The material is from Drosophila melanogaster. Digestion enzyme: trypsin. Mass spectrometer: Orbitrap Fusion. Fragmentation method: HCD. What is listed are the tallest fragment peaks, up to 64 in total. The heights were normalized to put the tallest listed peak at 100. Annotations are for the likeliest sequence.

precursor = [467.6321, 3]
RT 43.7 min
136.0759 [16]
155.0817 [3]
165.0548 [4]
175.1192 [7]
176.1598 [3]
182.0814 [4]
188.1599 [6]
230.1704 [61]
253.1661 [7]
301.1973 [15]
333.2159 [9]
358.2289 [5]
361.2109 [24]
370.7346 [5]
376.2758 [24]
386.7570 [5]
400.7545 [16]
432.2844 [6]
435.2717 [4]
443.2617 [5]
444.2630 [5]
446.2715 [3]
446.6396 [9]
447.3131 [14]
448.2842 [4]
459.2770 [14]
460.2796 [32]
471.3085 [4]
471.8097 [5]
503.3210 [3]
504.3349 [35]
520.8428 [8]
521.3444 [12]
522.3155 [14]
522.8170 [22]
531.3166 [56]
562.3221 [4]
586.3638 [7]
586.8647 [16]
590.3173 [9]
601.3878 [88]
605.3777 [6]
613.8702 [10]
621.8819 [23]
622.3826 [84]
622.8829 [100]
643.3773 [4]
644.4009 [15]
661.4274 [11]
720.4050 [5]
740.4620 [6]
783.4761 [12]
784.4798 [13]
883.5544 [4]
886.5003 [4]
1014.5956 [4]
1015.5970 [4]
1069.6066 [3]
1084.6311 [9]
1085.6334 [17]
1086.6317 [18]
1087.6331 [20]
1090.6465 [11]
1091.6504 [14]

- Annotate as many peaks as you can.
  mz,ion
376.2758,y1
447.3131,y2
504.3349,y3
601.3878,y4
301.1973,y4²⁺
471.3085,y7²⁺
520.8428,y8²⁺
361.2109,b1
460.2796,b2
531.3166,b3
644.4009,b4
400.7545,b5²⁺
740.4620,y5-NH3
370.7346,y5-NH3²⁺
783.4761,b5-NH3
333.2159,a1
432.2844,a2
503.3210,a3
230.1704,whole tag

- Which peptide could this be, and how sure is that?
  (+229.16)-MVALRPGAK(+229.16)
P(correct): 99%

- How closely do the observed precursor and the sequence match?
  The mass error is +0.4 ppm, as the calculated m/z is 467.6319.

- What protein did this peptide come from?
  Scavenger receptor class B member 1 (emp, Q8IGY0), residues 133 to 141.

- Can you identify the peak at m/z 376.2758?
  The peak at m/z 376.2758 is y1: the last residue (K), charge 1+.